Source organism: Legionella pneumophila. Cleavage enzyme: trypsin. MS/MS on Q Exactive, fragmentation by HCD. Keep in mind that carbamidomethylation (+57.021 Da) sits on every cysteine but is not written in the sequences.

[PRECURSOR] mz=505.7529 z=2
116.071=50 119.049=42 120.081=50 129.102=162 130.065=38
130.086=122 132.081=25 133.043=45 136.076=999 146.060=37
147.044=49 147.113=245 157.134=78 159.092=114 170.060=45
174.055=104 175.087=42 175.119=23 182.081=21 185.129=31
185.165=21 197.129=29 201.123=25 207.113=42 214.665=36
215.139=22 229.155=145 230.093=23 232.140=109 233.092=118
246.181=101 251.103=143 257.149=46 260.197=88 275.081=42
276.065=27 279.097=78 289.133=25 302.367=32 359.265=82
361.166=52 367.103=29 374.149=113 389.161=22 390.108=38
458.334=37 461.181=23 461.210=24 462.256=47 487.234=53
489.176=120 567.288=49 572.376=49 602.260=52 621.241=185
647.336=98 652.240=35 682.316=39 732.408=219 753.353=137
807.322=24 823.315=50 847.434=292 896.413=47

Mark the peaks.
y1 +K (147.113); y2 +V (246.181); y3 +I (359.265); y4 +V (458.334); y5 +N (572.376); y6 +C (732.408); y7 +D (847.434); b2 +YD (279.097); b5 +CNV (652.240); y1-H2O (129.102); y1-NH3 (130.086); y2-NH3 (229.155); a2 (251.103); internal CN (275.081); internal DC (276.065); internal CNV (374.149); internal DCN (390.108); internal CNVI (487.234); internal DCNV (489.176); immonium C(cam) (133.043); immonium Y (136.076)

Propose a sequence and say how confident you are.
YDCNVIVK
Confidence: very strong

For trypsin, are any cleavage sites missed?
Zero missed sites.

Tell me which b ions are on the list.
b2 and b5.

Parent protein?
Iron-containing redox enzyme family protein (NCTC12000_00074, A0A378K0V4), residues 74 to 81 (other genes whose proteins hold it: 1).